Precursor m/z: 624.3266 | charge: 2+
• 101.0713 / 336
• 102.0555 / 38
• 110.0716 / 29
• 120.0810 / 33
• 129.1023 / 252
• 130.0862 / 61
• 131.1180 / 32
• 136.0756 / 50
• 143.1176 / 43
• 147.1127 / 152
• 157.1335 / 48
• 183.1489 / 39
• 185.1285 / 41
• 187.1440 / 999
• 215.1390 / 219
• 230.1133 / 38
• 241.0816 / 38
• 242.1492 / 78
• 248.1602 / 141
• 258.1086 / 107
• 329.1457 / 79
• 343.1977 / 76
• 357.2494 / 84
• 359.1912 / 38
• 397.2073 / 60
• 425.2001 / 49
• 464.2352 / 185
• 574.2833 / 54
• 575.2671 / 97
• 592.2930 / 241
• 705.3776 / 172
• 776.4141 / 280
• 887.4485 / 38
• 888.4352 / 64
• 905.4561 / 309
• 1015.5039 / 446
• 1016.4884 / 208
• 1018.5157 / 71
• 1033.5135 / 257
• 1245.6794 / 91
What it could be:
1. TLQEAIQSETK: very high
Error: -1.5 ppm
Intensity explained: 89%
Fragment annotation: {"101.0713": "imm Q", "102.0555": "imm E", "129.1023": "y1-H2O", "130.0862": "y1-NH3", "147.1127": "y1", "157.1335": "internal-AI-CO", "185.1285": "internal-AI", "187.1440": "a2", "215.1390": "b2", "230.1133": "internal-QE-CO", "242.1492": "internal-LQ", "248.1602": "y2", "258.1086": "internal-QE", "329.1457": "internal-QEA", "343.1977": "b3", "359.1912": "y3-H2O", "464.2352": "y4", "574.2833": "y5-H2O", "575.2671": "y5-NH3", "592.2930": "y5", "705.3776": "y6", "776.4141": "y7", "887.4485": "y8-H2O", "888.4352": "y8-NH3", "905.4561": "y8", "1015.5039": "y9-H2O", "1016.4884": "y9-NH3", "1033.5135": "y9"}

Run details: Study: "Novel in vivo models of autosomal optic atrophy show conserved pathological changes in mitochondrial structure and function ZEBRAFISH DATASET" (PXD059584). The sample was obtained from Danio rerio. The sample: material: larval heads. The protein sample was treated with trypsin for digestion. Instrument used: Q Exactive. Peaks come from MaxQuant's processed lists, in which most multiply charged fragments are given as 1+.